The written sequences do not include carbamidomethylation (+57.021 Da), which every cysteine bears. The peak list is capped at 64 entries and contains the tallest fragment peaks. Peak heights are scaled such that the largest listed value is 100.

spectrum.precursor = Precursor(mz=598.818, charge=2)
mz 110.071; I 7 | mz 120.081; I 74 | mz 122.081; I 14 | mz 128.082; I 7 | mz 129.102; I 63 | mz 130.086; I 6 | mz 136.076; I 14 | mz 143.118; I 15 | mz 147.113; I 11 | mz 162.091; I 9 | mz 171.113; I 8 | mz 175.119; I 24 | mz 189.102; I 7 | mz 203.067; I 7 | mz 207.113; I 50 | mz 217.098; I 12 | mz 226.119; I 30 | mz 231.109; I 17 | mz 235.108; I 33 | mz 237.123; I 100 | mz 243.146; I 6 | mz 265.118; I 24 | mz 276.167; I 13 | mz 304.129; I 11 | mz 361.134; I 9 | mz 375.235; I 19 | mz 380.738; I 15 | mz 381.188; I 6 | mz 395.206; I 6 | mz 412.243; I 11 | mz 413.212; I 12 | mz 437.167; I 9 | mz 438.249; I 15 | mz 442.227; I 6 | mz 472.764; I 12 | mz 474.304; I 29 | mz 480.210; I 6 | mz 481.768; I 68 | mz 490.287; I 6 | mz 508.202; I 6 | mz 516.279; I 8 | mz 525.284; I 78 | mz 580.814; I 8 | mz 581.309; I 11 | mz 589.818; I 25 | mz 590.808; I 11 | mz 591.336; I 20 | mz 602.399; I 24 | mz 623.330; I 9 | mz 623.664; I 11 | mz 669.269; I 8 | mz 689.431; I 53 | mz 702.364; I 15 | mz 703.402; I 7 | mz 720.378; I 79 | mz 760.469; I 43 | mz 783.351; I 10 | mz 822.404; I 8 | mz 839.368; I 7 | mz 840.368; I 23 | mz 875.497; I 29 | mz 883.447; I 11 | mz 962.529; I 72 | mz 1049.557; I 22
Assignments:
175.119 → y1 +R
276.167 → y2 +T
375.235 → y3 +V
474.304 → y4 +V
602.399 → y5 +K
689.431 → y6 +S
760.469 → y7 +A
380.738 → y7^2+
875.497 → y8 +D
438.249 → y8^2+
962.529 → y9 +S
481.768 → y9^2+
1049.557 → y10 +S
525.284 → y10^2+
235.108 → b2 +FS
437.167 → b4 +SD
508.202 → b5 +A
822.404 → b8 +SKV
472.764 → y9-18^2+
516.279 → y10-18^2+
217.098 → b2-18
304.129 → b3-18
207.113 → a2
480.210 → a5
589.818 → parent-18^2+
203.067 → int(SD)
361.134 → int(SSDA)
120.081 → imm(F)
Best candidate: FSSDASKVVTR (99%)
Elemental formula: C51H85N15O18; Monoisotopic mass: 1195.6197 Da; Share of listed intensity explained: 56%; Bond coverage: 10 of 10; Protein: Filamin-C (FLNC, Q14315); Position in protein: 2631-2641; Taxon: Homo sapiens; Residues whose order the peaks leave open: none

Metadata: Sample species: Homo sapiens. Experimental condition: run type: fraction series; material: ureter tissue; clinical group: healthy; extract: whole tissue protein extract, OFFGel isoelectric focusing prefractionation, tryptic digest; method: Q Exactive, 120 min reversed-phase gradient, DDA; fraction: OFFGel fraction 6. The enzyme used for digestion was trypsin. Fragmentation was carried out by HCD.